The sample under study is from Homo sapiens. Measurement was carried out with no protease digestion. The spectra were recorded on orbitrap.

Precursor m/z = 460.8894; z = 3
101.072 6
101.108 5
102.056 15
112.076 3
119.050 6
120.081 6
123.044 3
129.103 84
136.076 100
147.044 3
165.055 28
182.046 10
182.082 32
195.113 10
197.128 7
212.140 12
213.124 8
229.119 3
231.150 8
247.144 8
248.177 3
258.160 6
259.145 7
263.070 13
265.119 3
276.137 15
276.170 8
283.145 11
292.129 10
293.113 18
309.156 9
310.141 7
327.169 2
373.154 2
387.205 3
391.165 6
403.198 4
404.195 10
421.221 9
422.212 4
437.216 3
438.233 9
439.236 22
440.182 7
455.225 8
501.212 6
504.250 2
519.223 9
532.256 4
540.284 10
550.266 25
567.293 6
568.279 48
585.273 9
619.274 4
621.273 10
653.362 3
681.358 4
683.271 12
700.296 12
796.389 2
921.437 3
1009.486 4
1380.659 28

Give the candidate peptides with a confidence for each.
KFYEIDM(ox)KQY, 99%

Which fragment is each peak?
182.082  y1
310.141  y2
438.233  y3
585.273  y4
700.296  y5
276.170  b2
439.236  b3
568.279  b4
681.358  b5
796.389  b6
292.129  y2-H2O
293.113  y2-NH3
683.271  y5-NH3
258.160  b2-H2O
259.145  b2-NH3
421.221  b3-H2O
422.212  b3-NH3
550.266  b4-H2O
101.108  a1
248.177  a2
540.284  a4
1380.659  parent
229.119  internal ID
263.070  internal DM(ox)
276.137  internal M(ox)K
391.165  internal DM(ox)K
404.195  internal M(ox)KQ
440.182  internal FYE
504.250  internal IDM(ox)K
519.223  internal DM(ox)KQ
101.072  immonium Q
102.056  immonium E
120.081  immonium F
136.076  immonium Y

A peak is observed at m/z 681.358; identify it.
That peak, m/z 681.358, is b5: the first 5 residues (KFYEI), charge 1+.